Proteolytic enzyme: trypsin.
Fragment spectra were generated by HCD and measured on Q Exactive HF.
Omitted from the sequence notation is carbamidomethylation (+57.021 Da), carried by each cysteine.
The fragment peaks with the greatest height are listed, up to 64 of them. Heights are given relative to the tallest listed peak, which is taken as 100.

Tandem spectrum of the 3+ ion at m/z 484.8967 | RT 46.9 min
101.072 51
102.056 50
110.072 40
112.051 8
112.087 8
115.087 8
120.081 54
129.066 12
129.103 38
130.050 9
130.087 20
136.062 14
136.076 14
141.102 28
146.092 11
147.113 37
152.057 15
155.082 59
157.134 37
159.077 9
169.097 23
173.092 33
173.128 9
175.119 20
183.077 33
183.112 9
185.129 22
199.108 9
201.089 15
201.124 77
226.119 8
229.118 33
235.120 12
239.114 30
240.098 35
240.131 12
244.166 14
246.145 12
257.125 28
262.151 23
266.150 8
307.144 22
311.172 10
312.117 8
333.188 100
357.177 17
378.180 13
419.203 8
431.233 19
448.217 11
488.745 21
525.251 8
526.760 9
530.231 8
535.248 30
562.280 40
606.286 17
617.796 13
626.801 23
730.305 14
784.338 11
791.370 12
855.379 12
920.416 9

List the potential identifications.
{"EAEFDRVASDSRA": "very strong, 99%"}

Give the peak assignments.
102.056 [a(1)], 112.087 [Imm-R-NH3], 120.081 [Imm-F], 173.092 [a(2)], 183.077 [b(2)-H2O], 201.089 [b(2)], 312.117 [b(3)-H2O], 333.188 [y(3)], 419.203 [int FDR], 431.233 [y(8)(2+)], 448.217 [y(4)], 488.745 [y(9)(2+)], 535.248 [y(5)], 562.280 [y(10)(2+)], 606.286 [y(6)], 617.796 [y(11)-H2O(2+)], 626.801 [y(11)(2+)]